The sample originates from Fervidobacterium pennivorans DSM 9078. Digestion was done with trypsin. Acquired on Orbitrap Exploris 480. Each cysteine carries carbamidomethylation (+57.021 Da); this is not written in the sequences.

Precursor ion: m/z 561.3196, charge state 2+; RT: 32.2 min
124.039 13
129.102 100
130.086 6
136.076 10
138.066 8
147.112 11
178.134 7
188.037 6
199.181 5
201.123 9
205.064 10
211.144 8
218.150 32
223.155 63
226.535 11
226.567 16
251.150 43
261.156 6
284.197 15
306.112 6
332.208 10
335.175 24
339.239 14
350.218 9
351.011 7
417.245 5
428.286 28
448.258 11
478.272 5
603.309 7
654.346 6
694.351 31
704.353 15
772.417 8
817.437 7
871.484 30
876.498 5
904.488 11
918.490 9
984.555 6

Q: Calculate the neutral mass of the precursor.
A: M = (m/z − 1.00728) × 2 = 1120.625 Da.

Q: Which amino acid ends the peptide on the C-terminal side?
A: A, alanine.

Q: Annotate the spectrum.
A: {"y2": 218.150, "y4": 428.286, "y8": 772.417, "y9": 871.484, "b2": 251.150, "b3": 350.218, "b5": 478.272, "b7": 694.351, "b9": 904.488, "y2-17": 201.123, "b3-18": 332.208, "a2": 223.155, "a9": 876.498, "int. PL": 211.144, "int. PLK": 339.239}

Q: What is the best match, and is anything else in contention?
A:
#1 HIVGATDPLKA | 0.99

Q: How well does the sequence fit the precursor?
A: Computed m/z 561.3193, giving +0.5 ppm error.